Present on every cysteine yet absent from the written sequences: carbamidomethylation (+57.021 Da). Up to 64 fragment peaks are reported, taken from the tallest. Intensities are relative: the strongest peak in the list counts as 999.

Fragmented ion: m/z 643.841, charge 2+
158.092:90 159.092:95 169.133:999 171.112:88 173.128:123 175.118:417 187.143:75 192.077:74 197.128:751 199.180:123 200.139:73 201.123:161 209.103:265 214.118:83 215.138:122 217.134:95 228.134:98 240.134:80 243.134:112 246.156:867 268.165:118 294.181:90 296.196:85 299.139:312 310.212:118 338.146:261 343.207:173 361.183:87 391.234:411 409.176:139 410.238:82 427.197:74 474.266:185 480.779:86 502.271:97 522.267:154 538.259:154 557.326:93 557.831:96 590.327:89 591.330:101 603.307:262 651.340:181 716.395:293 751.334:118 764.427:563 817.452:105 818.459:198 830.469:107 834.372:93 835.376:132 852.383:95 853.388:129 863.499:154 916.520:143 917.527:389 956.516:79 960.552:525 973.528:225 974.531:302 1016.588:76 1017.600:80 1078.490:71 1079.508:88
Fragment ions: y1-NH3 at 158.092 | y1 at 175.118 | a2 at 299.139 | internal-PVL at 310.212 | y8++ at 480.779 | y4 at 538.259 | y5 at 651.340 | y6 at 764.427 | y7 at 863.499 | y8 at 960.552
Proposed sequence: YYPVLLEAYR (99%)
Mods: none | Chemical formula: C63H91N13O16 | Monoisotopic mass: 1285.6707 Da | Share of listed intensity explained: 21% | Backbone bonds with an ion: 6 of 9 | Residues whose order the peaks leave open: E7-Y9

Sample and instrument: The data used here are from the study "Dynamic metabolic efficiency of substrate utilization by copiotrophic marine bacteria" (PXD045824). Organisms in this study: Alteromonas macleodii and Ruegeria pomeroyi DSS-3. The sample: strain: DSS-3; material: cells; medium: acetate. Cleavage enzyme: trypsin. Measured on Orbitrap Fusion.